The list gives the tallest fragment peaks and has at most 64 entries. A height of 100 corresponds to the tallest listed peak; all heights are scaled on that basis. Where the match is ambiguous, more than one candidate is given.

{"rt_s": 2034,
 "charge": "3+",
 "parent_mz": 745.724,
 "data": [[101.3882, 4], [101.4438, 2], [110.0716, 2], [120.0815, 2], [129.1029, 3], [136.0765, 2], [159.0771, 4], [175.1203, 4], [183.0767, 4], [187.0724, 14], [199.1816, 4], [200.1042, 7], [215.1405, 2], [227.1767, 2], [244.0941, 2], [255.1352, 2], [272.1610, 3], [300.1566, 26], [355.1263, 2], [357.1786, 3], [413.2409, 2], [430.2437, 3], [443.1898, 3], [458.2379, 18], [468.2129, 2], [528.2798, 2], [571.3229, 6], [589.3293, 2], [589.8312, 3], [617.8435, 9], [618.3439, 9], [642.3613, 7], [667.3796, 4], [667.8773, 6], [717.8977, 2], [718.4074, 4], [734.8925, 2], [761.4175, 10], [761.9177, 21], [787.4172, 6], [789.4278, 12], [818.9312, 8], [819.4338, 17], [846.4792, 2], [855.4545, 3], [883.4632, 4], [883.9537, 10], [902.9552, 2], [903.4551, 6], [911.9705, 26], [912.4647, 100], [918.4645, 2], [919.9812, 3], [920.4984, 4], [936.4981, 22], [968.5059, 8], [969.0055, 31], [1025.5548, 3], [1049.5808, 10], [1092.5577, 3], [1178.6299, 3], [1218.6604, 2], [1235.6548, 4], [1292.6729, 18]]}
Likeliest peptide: DALIGEDSTVGPFAYLRPGTR
Confidence: very strong
Other candidates: none
PTMs: none | Formula: C99H155N27O32 | Bonds covered: 12 of 20 | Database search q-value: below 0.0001 | Measured neutral mass: 2234.150 Da | Order not fixed by the main ion series: D1-A2, P12-R17, P18-T20
Explained peaks: 911.9705: y17²⁺; 300.1566: b3; 187.0724: b2; 761.4175: y14²⁺; 618.3439: y11²⁺ isotope; 617.8435: y11²⁺; 968.5059: y18²⁺; 818.9312: y15²⁺; 667.8773: y12²⁺ isotope; 903.4551: b17²⁺; 883.4632: y16²⁺; 667.3796: y12²⁺; 175.1203: y1; 159.0771: a2; 272.1610: a3; 430.2437: y4; 589.8312: y10²⁺ isotope; 589.3293: y10²⁺; 902.9552: y17-H2O²⁺; 413.2409: b4; 717.8977: y13²⁺; 120.0815: Imm-F; 136.0765: Imm-Y

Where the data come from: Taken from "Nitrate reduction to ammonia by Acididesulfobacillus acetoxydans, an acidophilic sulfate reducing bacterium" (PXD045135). Sample from Acididesulfobacillus acetoxydans. Conditions of this sample: strain: DSM 29876; material: cells; medium: anoxic basal medium with glycerol and yeast extract; time: mid-exponential phase; treatment: nitrate as electron acceptor (20 mM nitrate). Digestion of the proteins employed trypsin. Note that the data were acquired on Orbitrap Exploris 480 with HCD fragmentation.